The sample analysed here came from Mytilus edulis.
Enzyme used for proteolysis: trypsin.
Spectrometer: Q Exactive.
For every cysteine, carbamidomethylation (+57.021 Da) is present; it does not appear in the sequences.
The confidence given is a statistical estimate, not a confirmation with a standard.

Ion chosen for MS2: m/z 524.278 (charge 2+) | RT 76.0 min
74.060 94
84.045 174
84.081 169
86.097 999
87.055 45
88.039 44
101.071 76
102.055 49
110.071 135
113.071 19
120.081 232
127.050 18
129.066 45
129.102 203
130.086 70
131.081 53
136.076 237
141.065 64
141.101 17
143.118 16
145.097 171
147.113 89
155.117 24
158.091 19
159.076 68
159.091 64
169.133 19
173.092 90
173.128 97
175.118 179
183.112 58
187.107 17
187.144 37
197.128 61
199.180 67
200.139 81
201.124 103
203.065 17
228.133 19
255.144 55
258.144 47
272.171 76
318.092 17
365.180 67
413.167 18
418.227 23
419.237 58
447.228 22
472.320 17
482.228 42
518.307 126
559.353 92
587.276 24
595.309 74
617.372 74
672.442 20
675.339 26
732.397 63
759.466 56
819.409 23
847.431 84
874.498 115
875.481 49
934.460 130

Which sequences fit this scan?
LSDDVVFPR, firm

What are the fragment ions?
86.097 is immonium L/I | 88.039 is immonium D | 120.081 is immonium F | 158.091 is y1-NH3 | 173.128 is a2 | 175.118 is y1 | 183.112 is b2-H2O | 201.124 is b2 | 203.065 is int. SD | 255.144 is y2-NH3 | 272.171 is y2 | 318.092 is int. SDD | 413.167 is b4-H2O | 419.237 is y3 | 518.307 is y4 | 617.372 is y5 | 732.397 is y6 | 847.431 is y7 | 934.460 is y8

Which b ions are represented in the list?
b2.